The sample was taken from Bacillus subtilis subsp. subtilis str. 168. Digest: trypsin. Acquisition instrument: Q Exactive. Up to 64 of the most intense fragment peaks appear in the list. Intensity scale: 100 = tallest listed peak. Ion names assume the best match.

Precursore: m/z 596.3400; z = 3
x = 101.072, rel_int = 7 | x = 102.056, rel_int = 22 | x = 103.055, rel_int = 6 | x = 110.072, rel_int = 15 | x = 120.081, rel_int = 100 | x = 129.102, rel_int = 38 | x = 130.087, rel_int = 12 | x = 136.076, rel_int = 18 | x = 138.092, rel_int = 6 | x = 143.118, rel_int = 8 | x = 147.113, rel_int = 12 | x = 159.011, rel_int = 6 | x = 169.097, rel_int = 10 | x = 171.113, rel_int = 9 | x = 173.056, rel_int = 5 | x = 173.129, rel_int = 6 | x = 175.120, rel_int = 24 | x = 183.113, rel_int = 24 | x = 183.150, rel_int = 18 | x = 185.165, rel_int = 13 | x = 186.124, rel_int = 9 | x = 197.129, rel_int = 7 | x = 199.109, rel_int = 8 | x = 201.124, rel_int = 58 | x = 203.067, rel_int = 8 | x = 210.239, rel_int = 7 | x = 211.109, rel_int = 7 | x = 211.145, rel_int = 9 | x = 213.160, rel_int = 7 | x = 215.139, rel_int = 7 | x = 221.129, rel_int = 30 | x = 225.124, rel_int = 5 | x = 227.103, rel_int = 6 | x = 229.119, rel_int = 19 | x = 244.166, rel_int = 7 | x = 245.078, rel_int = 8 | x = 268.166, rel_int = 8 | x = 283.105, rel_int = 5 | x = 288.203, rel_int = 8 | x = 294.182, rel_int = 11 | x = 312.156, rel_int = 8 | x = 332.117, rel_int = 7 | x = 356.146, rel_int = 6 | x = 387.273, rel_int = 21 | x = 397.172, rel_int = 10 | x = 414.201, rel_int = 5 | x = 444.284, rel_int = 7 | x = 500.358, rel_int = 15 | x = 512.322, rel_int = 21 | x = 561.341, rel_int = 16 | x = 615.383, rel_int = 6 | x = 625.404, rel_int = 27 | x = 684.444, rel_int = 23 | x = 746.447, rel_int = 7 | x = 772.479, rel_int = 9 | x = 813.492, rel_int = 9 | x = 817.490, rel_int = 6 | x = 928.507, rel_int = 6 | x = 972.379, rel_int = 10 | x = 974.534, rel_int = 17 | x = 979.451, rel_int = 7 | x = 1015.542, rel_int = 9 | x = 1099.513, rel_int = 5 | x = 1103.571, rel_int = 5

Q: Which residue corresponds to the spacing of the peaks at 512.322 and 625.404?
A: The residue matching the gap of 113.082 is leucine or isoleucine (L/I), residue mass 113.084.

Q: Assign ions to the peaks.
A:
y1: 175.120
y2: 288.203
y3: 387.273
y4: 500.358
y6: 684.444
y7: 813.492
y8: 928.507
y9: 1015.542
b2: 186.124
b5: 512.322
b6: 625.404
b7: 772.479
b9: 974.534
b10: 1103.571
b2-NH3: 169.097
b3-NH3: 268.166
immonium Q: 101.072
immonium E: 102.056
immonium F: 120.081

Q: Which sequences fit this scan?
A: KGVQVIFSDESPIVIR
Confidence: very strong, 99%

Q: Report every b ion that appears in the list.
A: b2, b5, b6, b7, b9 and b10.

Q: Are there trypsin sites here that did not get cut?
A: 1 missed, following K1.

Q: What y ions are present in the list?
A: y1, y2, y3, y4, y6, y7, y8 and y9.